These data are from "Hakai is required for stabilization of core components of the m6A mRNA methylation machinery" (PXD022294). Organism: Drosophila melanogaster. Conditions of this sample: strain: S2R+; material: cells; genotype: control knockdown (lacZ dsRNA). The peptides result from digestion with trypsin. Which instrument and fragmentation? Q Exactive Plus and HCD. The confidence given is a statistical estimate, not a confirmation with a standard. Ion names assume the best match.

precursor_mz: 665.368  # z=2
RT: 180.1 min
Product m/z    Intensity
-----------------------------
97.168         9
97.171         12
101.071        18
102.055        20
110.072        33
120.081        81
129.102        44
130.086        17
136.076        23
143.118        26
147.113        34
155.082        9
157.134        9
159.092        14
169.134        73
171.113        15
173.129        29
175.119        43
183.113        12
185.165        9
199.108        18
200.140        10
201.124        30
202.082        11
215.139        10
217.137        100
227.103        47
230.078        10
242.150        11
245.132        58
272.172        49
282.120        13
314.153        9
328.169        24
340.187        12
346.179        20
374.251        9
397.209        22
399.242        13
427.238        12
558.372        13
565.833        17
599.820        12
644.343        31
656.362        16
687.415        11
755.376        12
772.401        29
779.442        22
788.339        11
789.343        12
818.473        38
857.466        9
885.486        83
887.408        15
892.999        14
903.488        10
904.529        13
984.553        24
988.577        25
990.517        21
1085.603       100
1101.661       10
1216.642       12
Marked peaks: 147.113 -> y1 +K, 644.343 -> y5, 772.401 -> y6 +Q, 885.486 -> y7 +L, 984.553 -> y8 +V, 1085.603 -> y9 +T, 1216.642 -> y10 +M, 245.132 -> b2 +IM, 346.179 -> b3 +T, 129.102 -> y1-H2O, 130.086 -> y1-NH3, 755.376 -> y6-NH3, 599.820 -> y10-H2O 2+, 328.169 -> b3-H2O, 427.238 -> b4-H2O, 217.137 -> a2, 656.362 -> precursor-H2O 2+, 101.071 -> immonium Q
Best candidate: IMTVLQGC[Nethylmaleimide]LVK
Confidence in the match: 0.99
Modified residues: N-ethylmaleimide on C8
Molecular formula: C59H104N14O16S2
Bond coverage: 7 of 10
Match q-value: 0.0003
Observed mass: 1328.721 Da
Residues the ladder does not order: G7-V10